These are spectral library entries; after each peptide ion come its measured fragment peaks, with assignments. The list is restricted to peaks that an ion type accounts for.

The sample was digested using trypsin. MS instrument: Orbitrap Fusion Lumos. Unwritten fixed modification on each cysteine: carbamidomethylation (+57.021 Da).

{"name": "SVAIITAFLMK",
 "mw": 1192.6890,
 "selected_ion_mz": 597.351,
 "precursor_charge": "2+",
 "peak_list": [[120.08,14,"imm(F)"],[129.10,4,"y1-H2O"],[130.09,3,"y1-NH3"],[147.11,6,"y1"],[157.13,18,"int(AI-CO)"],[159.11,100,"a2"],[173.09,2,"int(TA)"],[185.13,9,"int(AI)"],[187.11,56,"b2"],[191.12,7,"int(AF-CO)"],[215.14,2,"int(IT)"],[219.11,8,"int(AF)"],[240.13,3,"b3-H2O"],[258.14,65,"b3"],[278.15,14,"y2"],[320.16,11,"int(TAF)"],[332.20,4,"int(AFL)"],[343.23,6,"a4"],[371.23,9,"b4"],[391.24,11,"y3"],[399.26,3,"int(AIIT)"],[433.24,19,"int(ITAF)"],[538.30,13,"y4"],[609.34,15,"y5"],[710.39,40,"y6"],[823.47,67,"y7"],[936.55,43,"y8"],[1007.59,46,"y9"]]}
Confidence: 99%